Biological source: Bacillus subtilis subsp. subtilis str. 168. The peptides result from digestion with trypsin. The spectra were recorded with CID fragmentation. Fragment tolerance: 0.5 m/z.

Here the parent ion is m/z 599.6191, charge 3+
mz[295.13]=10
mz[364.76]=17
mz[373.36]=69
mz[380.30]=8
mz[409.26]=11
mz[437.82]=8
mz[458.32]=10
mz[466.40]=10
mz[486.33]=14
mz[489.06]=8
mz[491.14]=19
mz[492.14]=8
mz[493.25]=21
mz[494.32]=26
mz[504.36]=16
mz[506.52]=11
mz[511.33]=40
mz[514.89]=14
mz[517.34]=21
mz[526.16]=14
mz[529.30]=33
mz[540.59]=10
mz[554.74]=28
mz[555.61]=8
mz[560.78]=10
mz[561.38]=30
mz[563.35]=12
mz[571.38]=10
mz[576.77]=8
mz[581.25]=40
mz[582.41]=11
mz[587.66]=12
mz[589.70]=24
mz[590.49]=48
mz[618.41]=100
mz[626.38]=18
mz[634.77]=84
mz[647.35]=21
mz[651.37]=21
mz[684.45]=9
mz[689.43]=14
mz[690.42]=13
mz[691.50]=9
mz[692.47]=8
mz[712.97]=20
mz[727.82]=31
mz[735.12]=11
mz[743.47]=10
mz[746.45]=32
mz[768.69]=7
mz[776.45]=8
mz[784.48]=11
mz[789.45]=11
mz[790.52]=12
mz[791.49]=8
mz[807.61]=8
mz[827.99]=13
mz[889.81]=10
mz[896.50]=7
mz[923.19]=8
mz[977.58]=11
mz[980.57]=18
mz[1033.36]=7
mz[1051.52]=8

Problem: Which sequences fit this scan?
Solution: AASLSVC[Carbamidomethyl]SFGAQGGMPTR
Estimated probability: 99%

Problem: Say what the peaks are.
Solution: y3 at 373.36, y8^2 at 409.26, y9^2 at 437.82, y4-H2O at 486.33, y4 at 504.36, y10^2 at 511.33, b11-H2O^2 at 517.34, b6 at 529.30, y5 at 561.38, b12^2 at 590.49, y6 at 618.41, y12^2 at 634.77, b14^2 at 647.35, y13^2 at 684.45, b7 at 689.43, b15^2 at 712.97, y14^2 at 727.82, y7 at 746.45, b8 at 776.45, y15^2 at 784.48, y16^2 at 827.99, b10 at 980.57, b11 at 1051.52

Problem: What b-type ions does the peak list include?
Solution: b6, b7, b8, b10, b11, b12, b14 and b15.

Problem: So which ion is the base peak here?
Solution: The peak at m/z 618.41 is assigned to y6, which represents the last 6 residues (GGMPTR), charge 1+.

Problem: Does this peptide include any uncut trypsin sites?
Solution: None present.